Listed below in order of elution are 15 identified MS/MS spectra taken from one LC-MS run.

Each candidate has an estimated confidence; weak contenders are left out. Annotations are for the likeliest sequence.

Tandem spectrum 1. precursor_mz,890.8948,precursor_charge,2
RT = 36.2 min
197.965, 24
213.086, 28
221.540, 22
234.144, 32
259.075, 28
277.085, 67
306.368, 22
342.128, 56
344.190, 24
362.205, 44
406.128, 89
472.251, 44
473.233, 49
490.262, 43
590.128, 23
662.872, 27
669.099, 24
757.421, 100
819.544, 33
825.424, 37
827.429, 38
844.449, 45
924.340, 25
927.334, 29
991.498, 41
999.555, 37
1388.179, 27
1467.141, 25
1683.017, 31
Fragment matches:
234.144: y2
362.205: y3
490.262: y4
757.421: y7
844.449: y8
991.498: y9
277.085: b2
406.128: b3
344.190: y3-H2O
472.251: y4-H2O
473.233: y4-NH3
827.429: y8-NH3
213.086: b2-CH4SO
259.075: b2-H2O
342.128: b3-CH4SO
Putative peptide: M(ox)EEAANQM(ox)SPAVQQSK
Est. probability: 99%

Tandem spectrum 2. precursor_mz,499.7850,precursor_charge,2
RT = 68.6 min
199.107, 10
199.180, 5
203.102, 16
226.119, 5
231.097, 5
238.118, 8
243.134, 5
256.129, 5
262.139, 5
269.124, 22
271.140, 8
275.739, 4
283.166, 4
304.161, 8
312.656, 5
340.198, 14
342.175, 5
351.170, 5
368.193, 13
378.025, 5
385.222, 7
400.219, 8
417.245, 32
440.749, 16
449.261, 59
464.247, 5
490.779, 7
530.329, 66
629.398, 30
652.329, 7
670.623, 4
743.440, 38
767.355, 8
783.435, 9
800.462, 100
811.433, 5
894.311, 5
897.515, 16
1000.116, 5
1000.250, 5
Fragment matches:
304.161: y2
417.245: y3
530.329: y4
629.398: y5
743.440: y6
800.462: y7
897.515: y8
449.261: y8²⁺
199.107: b2
256.129: b3
400.219: y3-NH3
783.435: y7-NH3
440.749: y8-NH3²⁺
238.118: b3-H2O
490.779: parent-H2O²⁺
243.134: IE internal
269.124: PGN internal
271.140: GNV internal
368.193: PGNV internal
Putative peptide: TPGNVIIER
Est. probability: 99%

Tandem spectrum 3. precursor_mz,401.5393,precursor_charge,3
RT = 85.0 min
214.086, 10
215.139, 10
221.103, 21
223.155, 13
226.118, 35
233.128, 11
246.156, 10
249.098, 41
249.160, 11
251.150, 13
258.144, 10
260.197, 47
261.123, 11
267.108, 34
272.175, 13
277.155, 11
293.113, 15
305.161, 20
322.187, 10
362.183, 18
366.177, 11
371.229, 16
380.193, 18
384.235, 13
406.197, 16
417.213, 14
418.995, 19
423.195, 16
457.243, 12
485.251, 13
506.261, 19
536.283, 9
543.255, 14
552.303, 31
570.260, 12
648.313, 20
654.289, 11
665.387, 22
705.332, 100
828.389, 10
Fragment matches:
423.195: y3
570.260: y4
536.283: y8²⁺
258.144: y2-H2O
506.261: y4-CH4SO
828.389: y6-H2O
Putative peptide: MKPYIFM(ox)EK
Est. probability: 90%

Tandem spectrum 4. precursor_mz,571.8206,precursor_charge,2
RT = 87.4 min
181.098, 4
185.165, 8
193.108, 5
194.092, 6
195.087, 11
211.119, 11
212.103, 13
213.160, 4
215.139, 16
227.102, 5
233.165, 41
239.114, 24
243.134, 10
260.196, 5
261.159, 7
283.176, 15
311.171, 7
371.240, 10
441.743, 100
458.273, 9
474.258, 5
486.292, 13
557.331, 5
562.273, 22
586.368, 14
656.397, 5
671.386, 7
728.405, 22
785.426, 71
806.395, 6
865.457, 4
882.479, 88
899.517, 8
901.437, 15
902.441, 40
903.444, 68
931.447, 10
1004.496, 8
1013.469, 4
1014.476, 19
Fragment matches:
371.240: y3
458.273: y4
671.386: y6
728.405: y7
785.426: y8
882.479: y9
441.743: y9²⁺
261.159: b2
865.457: y9-NH3
233.165: a2
212.103: PGG internal
311.171: PGGV internal
Putative peptide: FIPGGVNSPVR
Est. probability: 99%

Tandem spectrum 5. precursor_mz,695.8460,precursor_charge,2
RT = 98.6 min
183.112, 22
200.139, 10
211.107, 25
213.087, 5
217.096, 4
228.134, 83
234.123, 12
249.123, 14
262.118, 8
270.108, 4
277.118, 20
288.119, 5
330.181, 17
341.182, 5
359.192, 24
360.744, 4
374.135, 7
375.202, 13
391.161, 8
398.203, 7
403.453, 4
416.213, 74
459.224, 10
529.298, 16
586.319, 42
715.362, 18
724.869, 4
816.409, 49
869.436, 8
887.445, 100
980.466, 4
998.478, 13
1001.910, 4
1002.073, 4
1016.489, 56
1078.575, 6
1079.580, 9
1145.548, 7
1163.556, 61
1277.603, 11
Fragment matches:
359.192: y3
416.213: y4
529.298: y5
586.319: y6
715.362: y7
816.409: y8
887.445: y9
1016.489: y10
1163.556: y11
1277.603: y12
228.134: b2
375.202: b3
341.182: y3-H2O
398.203: y4-H2O
869.436: y9-H2O
998.478: y10-H2O
1145.548: y11-H2O
211.107: b2-NH3
200.139: a2
213.087: PD internal
234.123: NF-CO internal
249.123: FE-CO internal
262.118: NF internal
270.108: GPD internal
277.118: FE internal
288.119: TEG internal
391.161: NFE internal
Putative peptide: LNFEATEGLGPDK
Est. probability: 99%

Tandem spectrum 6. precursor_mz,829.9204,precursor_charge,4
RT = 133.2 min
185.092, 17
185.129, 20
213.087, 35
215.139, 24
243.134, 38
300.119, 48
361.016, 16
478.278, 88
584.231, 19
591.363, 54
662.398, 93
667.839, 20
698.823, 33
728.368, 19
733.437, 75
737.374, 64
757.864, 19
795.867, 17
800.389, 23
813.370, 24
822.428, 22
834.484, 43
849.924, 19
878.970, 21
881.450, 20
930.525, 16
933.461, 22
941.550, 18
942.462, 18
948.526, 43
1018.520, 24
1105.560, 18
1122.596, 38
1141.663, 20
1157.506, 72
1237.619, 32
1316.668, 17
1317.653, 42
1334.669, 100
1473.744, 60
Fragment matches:
478.278: y4
591.363: y5
662.398: y6
733.437: y7
834.484: y8
948.526: y9
1122.596: y11
1237.619: y12
1334.669: y13
667.839: y13²⁺
1157.506: b10
930.525: y9-H2O
1105.560: y11-NH3
1316.668: y13-H2O
1317.653: y13-NH3
300.119: b3-H2O
813.370: b7-H2O
698.823: b12-H2O²⁺
933.461: b17-H2O²⁺
185.092: DP-CO internal
185.129: LA internal
213.087: DP internal
215.139: TI internal
243.134: IE internal
Putative peptide: ESTIERDPNDKELAVVSVPDSSNTAALGFVR
Est. probability: 90%

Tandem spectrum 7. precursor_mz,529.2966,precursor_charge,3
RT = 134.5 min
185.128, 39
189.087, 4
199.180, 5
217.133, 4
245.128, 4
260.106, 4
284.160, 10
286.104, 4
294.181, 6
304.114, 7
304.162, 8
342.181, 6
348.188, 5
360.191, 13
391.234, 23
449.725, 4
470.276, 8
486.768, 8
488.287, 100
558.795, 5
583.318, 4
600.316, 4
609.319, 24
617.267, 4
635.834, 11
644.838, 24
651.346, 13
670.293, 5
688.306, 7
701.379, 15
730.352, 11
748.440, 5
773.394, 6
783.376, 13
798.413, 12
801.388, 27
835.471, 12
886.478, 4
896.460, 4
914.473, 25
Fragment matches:
294.181: y2
391.234: y3
488.287: y4
748.440: y6
835.471: y7
486.768: y8²⁺
558.795: y10²⁺
609.319: y11²⁺
644.838: y12²⁺
701.379: y13²⁺
185.128: b2
470.276: y4-H2O
600.316: y11-H2O²⁺
635.834: y12-H2O²⁺
217.133: PF-CO internal
245.128: PF internal
342.181: PPF internal
Putative peptide: AIIATGSHSFIPPFK
Est. probability: 99%

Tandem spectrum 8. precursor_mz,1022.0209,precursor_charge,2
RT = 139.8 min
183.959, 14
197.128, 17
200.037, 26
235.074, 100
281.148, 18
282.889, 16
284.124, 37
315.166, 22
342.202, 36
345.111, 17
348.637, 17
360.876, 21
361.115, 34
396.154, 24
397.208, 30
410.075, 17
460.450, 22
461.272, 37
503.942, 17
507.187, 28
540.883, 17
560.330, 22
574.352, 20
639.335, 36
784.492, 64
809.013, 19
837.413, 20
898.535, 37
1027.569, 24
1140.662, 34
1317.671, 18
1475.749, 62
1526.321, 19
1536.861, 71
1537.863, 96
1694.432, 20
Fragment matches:
461.272: y4
574.352: y5
784.492: y7
898.535: y8
1027.569: y9
1140.662: y10
1536.861: y14
235.074: b2
507.187: b5
361.115: b4-H2O
284.124: PGE internal
315.166: ISN internal
397.208: PGEI internal
639.335: PGEIIE internal
1537.863: y14 M+1
Putative peptide: SM(ox)SGQPGEIIENPIISNLK
Est. probability: 90%

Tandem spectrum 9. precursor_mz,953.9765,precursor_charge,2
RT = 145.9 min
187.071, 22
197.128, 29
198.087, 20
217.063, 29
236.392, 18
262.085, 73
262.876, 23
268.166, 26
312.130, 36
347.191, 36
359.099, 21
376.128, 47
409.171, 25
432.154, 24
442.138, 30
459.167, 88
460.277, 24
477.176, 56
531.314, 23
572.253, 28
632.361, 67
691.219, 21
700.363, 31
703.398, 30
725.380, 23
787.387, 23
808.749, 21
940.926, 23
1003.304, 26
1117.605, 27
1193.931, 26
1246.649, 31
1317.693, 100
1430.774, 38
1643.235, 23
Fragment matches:
347.191: y3
460.277: y4
531.314: y5
632.361: y6
703.398: y7
1117.605: y11
1246.649: y12
1317.693: y13
1430.774: y14
262.085: b2
376.128: b3
477.176: b4
198.087: b2-CH4SO
312.130: b3-CH4SO
359.099: b3-NH3
459.167: b4-H2O
572.253: b5-H2O
Putative peptide: M(ox)NNTIAESVDLATAIAEK
Est. probability: 99%

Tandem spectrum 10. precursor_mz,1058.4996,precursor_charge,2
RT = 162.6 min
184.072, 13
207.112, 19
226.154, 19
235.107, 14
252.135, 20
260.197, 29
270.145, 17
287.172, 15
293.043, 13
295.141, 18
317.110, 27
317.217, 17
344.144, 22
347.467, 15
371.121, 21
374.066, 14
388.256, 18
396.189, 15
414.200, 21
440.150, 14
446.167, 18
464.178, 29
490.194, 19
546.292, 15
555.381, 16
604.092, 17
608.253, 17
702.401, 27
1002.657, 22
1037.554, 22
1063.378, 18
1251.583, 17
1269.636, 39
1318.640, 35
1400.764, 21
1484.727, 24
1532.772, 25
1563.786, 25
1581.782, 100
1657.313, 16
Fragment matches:
260.197: y2
702.401: y6
1037.554: y9
1269.636: y11
1484.727: y13
1581.782: y14
235.107: b2
464.178: b4
446.167: b4-H2O
207.112: a2
317.110: SND internal
344.144: VED internal
414.200: PSQT internal
Putative peptide: FSNDAPSQTMATYVEDVLK
Est. probability: 90%

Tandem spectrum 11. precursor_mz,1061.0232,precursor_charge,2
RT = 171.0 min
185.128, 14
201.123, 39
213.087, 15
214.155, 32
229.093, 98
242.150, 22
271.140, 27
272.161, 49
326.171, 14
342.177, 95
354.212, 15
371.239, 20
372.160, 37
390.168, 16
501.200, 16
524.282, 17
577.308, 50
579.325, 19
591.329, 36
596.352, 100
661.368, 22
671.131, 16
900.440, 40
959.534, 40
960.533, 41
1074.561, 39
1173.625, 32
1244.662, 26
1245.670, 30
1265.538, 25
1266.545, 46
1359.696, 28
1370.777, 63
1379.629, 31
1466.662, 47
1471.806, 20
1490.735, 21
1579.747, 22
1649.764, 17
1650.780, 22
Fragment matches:
371.239: y3
596.352: y5
959.534: y8
1074.561: y9
1173.625: y10
1244.662: y11
1359.696: y12
1490.735: y13
242.150: b2
354.212: y3-NH3
579.325: y5-NH3
372.160: b3-NH3
501.200: b4-NH3
214.155: a2
390.168: IM(ox)E internal
960.533: y8 M+1
1245.670: y11 M+1
Putative peptide: QIM(ox)ELMDAVDSYIPQPVR
Est. probability: 99%

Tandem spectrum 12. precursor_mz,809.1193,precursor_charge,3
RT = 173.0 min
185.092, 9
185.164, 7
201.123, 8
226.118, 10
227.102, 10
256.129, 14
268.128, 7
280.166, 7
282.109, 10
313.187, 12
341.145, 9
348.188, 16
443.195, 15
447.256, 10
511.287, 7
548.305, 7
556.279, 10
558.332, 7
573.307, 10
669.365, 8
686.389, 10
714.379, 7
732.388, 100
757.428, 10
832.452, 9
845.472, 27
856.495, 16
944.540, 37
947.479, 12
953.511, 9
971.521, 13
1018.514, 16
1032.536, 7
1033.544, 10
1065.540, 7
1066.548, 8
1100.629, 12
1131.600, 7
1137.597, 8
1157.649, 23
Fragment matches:
348.188: y4
447.256: y5
548.305: y6
732.388: y8
845.472: y9
944.540: y10
1100.629: y12
1157.649: y13
313.187: b3
573.307: b5
686.389: b6
757.428: b7
856.495: b8
971.521: b9
714.379: y8-H2O
443.195: b4-NH3
556.279: b5-NH3
669.365: b6-NH3
953.511: b9-H2O
1137.597: b11-H2O
185.092: PS internal
201.123: SL internal
511.287: PSLGGV internal
Putative peptide: QALM(ox)LLAVDPSLGGVVIPSTVGSGK
Est. probability: 99%

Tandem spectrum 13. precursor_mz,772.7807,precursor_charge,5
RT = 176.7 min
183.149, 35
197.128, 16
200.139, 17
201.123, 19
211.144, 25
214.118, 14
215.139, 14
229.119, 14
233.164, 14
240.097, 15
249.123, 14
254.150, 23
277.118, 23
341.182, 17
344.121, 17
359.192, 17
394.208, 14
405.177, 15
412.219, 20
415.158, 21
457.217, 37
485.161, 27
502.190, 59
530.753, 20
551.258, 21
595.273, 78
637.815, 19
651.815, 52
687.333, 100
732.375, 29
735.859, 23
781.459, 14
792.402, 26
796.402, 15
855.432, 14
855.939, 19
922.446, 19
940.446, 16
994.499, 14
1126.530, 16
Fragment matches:
551.258: b5
457.217: b8²⁺
530.753: b9²⁺
595.273: b10²⁺
651.815: b11²⁺
687.333: b12²⁺
735.859: b13²⁺
792.402: b14²⁺
732.375: y6-CH4SO
405.177: QFE internal
Putative peptide: HNEVAPHQFEIAPIFEQVNLASDHNLLVM(ox)EVM(ox)R
Est. probability: 90%

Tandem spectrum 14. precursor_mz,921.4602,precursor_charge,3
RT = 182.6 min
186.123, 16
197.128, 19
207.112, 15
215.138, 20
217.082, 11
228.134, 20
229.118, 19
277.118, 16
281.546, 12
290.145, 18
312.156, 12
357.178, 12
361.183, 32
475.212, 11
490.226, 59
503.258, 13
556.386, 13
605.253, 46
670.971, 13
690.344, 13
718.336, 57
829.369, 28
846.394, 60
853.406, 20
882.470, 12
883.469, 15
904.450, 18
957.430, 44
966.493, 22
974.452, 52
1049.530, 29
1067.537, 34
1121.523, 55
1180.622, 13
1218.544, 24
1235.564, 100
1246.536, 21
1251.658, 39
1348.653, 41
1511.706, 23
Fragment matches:
290.145: y2
361.183: y3
490.226: y4
605.253: y5
718.336: y6
846.394: y7
974.452: y8
1121.523: y9
1235.564: y10
1348.653: y11
1511.706: y12
186.123: b2
690.344: b6
853.406: b7
966.493: b8
1067.537: b9
1180.622: b10
1251.658: b11
829.369: y7-NH3
957.430: y8-NH3
1218.544: y10-NH3
1049.530: b9-H2O
197.128: LT-H2O internal
215.138: LT internal
228.134: LN internal
229.118: EV internal
277.118: FE internal
357.178: QLD internal
503.258: LNFQ internal
Putative peptide: GKFEVEYLTLAYLNFQQLDEADR
Est. probability: 99%

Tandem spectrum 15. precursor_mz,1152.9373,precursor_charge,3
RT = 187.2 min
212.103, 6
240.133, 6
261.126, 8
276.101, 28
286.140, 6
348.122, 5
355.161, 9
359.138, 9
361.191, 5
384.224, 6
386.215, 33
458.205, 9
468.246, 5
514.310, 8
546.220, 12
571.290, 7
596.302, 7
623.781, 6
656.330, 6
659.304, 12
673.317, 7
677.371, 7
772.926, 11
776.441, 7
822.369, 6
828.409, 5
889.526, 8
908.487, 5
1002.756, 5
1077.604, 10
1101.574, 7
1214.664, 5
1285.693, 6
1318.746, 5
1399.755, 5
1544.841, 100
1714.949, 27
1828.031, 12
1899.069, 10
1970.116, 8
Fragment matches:
386.215: y4
514.310: y5
677.371: y6
776.441: y7
889.526: y8
1077.604: y10
1318.746: y12
1544.841: y14
772.926: y14²⁺
1714.949: y16
1828.031: y17
1899.069: y18
1970.116: y19
276.101: b3
212.103: b3-CH4SO
596.302: b7-CH4SO
261.126: M(ox)I internal
286.140: IDG internal
355.161: PEQ internal
468.246: IPEQ internal
Putative peptide: AGM(ox)IDGVTAEDVAVAAAALGIPEQISTLVYKPGGR
Est. probability: 90%

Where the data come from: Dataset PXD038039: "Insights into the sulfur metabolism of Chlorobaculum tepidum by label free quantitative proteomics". The specimen is from Chlorobaculum tepidum TLS. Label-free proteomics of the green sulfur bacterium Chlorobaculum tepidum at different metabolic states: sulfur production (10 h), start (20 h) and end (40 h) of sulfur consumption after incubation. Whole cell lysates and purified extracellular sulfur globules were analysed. Recorded for this sample: material: whole cell lysate; time: 20 hours post incubation. The digesting enzyme was trypsin. Frag. method: HCD.